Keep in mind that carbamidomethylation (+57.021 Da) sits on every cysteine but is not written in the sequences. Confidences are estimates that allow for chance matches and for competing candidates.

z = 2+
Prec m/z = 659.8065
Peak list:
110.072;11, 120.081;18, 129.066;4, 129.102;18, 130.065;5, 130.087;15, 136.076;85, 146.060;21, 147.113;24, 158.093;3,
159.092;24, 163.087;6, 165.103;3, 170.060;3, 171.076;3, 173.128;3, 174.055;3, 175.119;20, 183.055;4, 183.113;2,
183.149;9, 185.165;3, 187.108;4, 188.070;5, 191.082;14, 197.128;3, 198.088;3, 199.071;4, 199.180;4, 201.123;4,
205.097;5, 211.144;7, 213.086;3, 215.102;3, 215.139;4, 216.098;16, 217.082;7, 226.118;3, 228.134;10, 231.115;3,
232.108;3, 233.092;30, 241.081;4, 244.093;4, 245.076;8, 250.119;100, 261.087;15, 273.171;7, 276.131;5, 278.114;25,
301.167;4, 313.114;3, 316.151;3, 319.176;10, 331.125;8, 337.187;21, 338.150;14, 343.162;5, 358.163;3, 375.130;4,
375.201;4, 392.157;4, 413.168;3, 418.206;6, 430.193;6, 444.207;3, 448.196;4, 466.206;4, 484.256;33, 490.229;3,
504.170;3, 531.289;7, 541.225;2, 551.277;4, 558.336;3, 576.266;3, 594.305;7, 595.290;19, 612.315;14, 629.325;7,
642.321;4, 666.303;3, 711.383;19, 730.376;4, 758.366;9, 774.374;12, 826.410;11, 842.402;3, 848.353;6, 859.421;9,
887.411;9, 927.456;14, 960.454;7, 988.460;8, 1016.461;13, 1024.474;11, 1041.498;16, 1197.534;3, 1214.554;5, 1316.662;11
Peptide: NYNTDVQFW(+3.99)K (prob. 90%)
PTMs: oxidation to kynurenine on W9 | Elemental formula: C60H83N15O19 | Theoretical neutral mass: 1317.5990 Da | Mass error: -0.4 ppm | Intensity explained: 62% | Cleavages seen: 8 of 9 | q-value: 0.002 | Measured neutral mass: 1317.598 Da | Residues whose order the peaks leave open: N1-Y2
Peak identities:
mz,ion
250.119,a2+
136.076,immonium Y
484.256,y3+
278.114,b2+
147.113,y1+
159.092,immonium W
337.187,y2+
595.290,y4-NH3+
711.383,y5+
129.102,y1-H2O+
120.081,immonium F
1041.498,y8+
216.098,int NT
261.087,b2-NH3+
130.087,y1-NH3+
338.150,int FW(+3.99)
927.456,y7+
612.315,y4+
1024.474,y8-NH3+
826.410,y6+
319.176,y2-H2O+
228.134,int VQ
331.125,int NTD
594.305,y4-H2O+
217.082,int TD
430.193,int NTDV
343.162,int DVQ
466.206,int QFW(+3.99)
375.130,b3-NH3+
187.108,int DV-CO
392.157,b3+
375.201,int VQF
199.071,int TD-H2O
444.207,int TDVQ
215.102,int DV
313.114,int NTD-H2O
316.151,int TDV
490.229,int DVQF
198.088,int NT-H2O

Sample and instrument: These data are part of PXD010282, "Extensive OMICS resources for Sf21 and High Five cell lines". The study covers Spodoptera frugiperda and Trichoplusia ni. Conditions of this sample: strain: Sf21; material: cells; extract: tryptic peptides, high pH reversed-phase prefractionated; method: MaxQuant Andromeda peak list, HCD FTMS. The digest was prepared with trypsin. Peaks come from MaxQuant's processed lists, in which most multiply charged fragments are given as 1+.